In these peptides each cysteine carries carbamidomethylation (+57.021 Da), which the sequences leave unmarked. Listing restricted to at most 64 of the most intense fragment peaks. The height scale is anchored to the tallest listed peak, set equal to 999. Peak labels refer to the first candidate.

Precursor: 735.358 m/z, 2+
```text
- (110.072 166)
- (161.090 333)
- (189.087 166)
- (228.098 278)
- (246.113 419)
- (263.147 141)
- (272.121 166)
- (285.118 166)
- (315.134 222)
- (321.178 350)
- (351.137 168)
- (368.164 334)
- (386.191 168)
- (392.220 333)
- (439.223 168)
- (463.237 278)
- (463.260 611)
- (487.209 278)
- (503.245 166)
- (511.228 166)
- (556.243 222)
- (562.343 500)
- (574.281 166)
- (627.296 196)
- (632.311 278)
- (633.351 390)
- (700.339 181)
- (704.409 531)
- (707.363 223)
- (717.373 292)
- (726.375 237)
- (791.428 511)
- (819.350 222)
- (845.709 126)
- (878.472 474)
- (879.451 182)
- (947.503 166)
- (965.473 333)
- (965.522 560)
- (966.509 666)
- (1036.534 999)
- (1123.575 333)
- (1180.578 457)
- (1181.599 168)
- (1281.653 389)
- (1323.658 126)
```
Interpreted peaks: a2 at 161.090; b2 at 189.087; b3-H2O at 272.121; y3 at 321.178; y4 at 392.220; y5 at 463.260; b6-H2O at 487.209; y15-H2O^2 at 632.311; y7 at 633.351; y9 at 791.428; b10-H2O at 819.350; y10 at 878.472; y11 at 965.473; y12 at 1036.534; y13 at 1123.575; y14 at 1180.578; y15 at 1281.653
Sequence: TSTGSASSSAAVAASSK, 0.99
Modifications: none
Calculated monoisotopic mass: 1468.7005 Da
Matched intensity: 47%
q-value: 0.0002
From protein: CAP-Gly domain-containing linker protein 2 (CLIP2, Q9UDT6)
Order not fixed by the main ion series: T1-S2, S9-A10, A11-V12, S15-K17

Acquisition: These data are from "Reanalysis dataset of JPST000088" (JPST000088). Derived from Homo sapiens. The digesting enzyme was trypsin. Note that the instrument was TripleTOF 5600.